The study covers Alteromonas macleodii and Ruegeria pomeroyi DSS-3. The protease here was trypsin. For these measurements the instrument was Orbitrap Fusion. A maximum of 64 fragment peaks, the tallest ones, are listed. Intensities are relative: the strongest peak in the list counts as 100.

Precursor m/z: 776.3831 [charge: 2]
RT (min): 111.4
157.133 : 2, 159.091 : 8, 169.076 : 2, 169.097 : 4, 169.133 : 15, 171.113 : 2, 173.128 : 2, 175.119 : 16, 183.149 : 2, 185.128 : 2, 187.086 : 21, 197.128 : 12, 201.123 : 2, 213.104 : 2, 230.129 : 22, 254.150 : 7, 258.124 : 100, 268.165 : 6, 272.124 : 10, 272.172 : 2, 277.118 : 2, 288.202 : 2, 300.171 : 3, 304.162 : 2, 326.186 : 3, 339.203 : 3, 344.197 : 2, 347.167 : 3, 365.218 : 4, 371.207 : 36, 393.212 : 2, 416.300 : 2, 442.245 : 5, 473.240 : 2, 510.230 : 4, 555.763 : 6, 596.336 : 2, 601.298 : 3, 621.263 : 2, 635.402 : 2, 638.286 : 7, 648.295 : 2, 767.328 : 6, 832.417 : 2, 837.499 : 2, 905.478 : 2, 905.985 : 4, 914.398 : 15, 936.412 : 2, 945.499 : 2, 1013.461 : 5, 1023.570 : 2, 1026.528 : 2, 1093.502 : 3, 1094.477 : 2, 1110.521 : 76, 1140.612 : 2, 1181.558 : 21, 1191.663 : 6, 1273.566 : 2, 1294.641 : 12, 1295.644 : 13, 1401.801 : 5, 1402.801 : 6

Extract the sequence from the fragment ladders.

The neutral mass calculated from the precursor m/z 776.3831 and charge 2+ is 1550.752 Da.

Here is the y series, read from the C-terminus and starting from water plus a proton (19.018):
y1 175.119: +156.101 = R
y3 347.167: +172.048 = perhaps D + G (order unknown)
y4 510.230: +163.063 = Y
y5 638.286: +128.056 = Q
y6 767.328: +129.042 = E
y7 914.398: +147.070 = F
y8 1013.461: +99.063 = V
y9 1110.521: +97.060 = P
y10 1181.558: +71.037 = A
y11 1294.641: +113.083 = L/I
The gap from the last y ion to the whole peptide (MH+) is 257.12, which corresponds to perhaps A + W, or E + K, or E + Q (order unknown)

b series, read from the N-terminus, starting from a proton (1.007):
b2 258.124: +257.117 = perhaps A + W, or E + Q (order unknown)
b3 371.207: +113.083 = L/I
b4 442.245: +71.038 = A

Sequence with mass gaps: <gap 257.117>LAPVFEQY<gap 172.048>R. Each L may be isoleucine.

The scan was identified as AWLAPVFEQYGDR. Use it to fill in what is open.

257.117 = AW (calculated 257.116)
172.048 = GD (calculated 172.048)
Peptide mass: 1550.752 Da (calculated).

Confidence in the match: near certain
Explained peaks: internal-LA-28 = 157.133; immonium W = 159.091; internal-AP = 169.097; internal-PV-28 = 169.133; y1 = 175.119; internal-LA = 185.128; internal-PV = 197.128; a2 = 230.129; b2 = 258.124; internal-APV = 268.165; internal-FE = 277.118; internal-WL = 300.171; internal-PVF = 344.197; y3 = 347.167; b3 = 371.207; b4 = 442.245; internal-PVFE = 473.240; y4 = 510.230; y9^2 = 555.763; internal-PVFEQ = 601.298; y5-17 = 621.263; y5 = 638.286; y6 = 767.328; y7 = 914.398; y8 = 1013.461; y9-17 = 1093.502; y9 = 1110.521; y10 = 1181.558; y11 = 1294.641; y11 13C = 1295.644